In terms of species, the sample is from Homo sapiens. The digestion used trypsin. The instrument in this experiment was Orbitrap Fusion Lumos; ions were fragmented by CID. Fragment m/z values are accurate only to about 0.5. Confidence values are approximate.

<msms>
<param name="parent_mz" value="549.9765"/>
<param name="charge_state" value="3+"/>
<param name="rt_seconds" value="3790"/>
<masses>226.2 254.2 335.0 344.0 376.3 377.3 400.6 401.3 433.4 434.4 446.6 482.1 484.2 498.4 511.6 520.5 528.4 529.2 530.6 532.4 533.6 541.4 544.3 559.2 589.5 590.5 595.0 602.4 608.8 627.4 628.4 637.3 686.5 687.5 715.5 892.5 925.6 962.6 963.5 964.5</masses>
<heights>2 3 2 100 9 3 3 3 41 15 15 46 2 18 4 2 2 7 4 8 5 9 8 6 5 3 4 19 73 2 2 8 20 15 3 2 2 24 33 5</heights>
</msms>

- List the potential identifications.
  (tmt)-TTEIC(cam)GAPGVGK(tmt)
How sure: 99%
Runners-up: none found

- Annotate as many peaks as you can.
    344.0 y5^2
  482.1 b7^2
  433.4 y2
  962.6 b7
  686.5 y5
  446.6 b6^2
  434.4 y2 iso1
  376.3 y1
  637.3 b11^2
  532.4 y3
  589.5 y4
  377.3 y1 iso1

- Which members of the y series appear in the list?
  y1, y2, y3, y4 and y5.

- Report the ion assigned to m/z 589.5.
  For m/z 589.5, the assignment is y4: the last 4 residues (GVGK), charge 1+.

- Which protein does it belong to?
  DNA repair protein RAD51 homolog 3 (RAD51C, O43502), residues 120 to 131.

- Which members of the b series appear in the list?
  b6, b7 and b11.